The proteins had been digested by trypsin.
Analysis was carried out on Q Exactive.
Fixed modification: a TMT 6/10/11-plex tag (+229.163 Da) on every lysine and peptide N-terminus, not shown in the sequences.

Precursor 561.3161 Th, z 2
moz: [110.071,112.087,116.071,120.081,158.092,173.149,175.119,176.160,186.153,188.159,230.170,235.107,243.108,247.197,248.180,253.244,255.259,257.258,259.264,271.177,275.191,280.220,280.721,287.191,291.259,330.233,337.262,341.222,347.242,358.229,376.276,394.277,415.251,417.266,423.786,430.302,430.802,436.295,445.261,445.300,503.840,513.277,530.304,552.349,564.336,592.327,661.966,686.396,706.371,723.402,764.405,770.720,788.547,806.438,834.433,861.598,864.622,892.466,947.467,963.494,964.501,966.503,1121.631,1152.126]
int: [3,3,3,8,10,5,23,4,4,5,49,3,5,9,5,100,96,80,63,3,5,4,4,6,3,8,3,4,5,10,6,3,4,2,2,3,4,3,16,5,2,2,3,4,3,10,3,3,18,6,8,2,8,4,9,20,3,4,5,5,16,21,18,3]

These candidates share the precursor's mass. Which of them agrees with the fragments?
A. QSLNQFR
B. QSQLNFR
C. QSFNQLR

It's C: QSFNQLR. Matches (b and y ions) = 4 for A, 5 for B and 8 for C.

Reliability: 99%
Assigned peaks: Imm-R-NH3 (112.09) | Imm-F (120.08) | y1-NH3 (158.09) | y1 (175.12) | tag ion (230.17) | y2-NH3 (271.18) | a1 (330.23) | b1 (358.23) | a2 (417.27) | b2 (445.26) | y4-NH3 (513.28) | y4 (530.30) | a3 (564.34) | b3 (592.33) | b4 (706.37) | y6 (764.41) | a5 (806.44) | b5 (834.43) | precursor (1121.63)